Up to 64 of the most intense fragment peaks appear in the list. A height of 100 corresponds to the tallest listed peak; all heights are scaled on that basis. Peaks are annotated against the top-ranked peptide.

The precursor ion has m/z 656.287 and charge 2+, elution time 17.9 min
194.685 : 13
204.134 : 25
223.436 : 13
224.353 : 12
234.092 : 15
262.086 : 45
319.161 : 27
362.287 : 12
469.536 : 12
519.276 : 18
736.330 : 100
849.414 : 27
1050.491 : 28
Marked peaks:
y2+ +GK 204.134
y3+ +D 319.161
y5+ +TV 519.276
y7+ +GC[+57.0215] 736.330
y8+ +I 849.414
y10+ +NS 1050.491
b2+ +TC[+57.0215] 262.086
a2+ 234.092
Matches:
#1 TC[+57.0215]NSIGC[+57.0215]TVDGK [near certain]
Mods: carbamidomethylation on C2 and carbamidomethylation on C7; Chemical formula: C50H86N16O21S2; Theoretical neutral mass: 1310.5595 Da; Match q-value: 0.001; Precursor neutral mass: 1310.559 Da; Termini: one end was not made by the enzyme; Residues whose order the peaks leave open: T1-C2, N3-S4, G6-C7, T8-V9, G11-K12

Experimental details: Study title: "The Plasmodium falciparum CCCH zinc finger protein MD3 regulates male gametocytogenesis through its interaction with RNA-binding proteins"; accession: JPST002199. BioID proximity labelling in gametocytes, streptavidin enrichment of biotinylated proteins, then LC-MS/MS proteomics. Protein digestion was performed with trypsin. Fragmentation technique: HCD.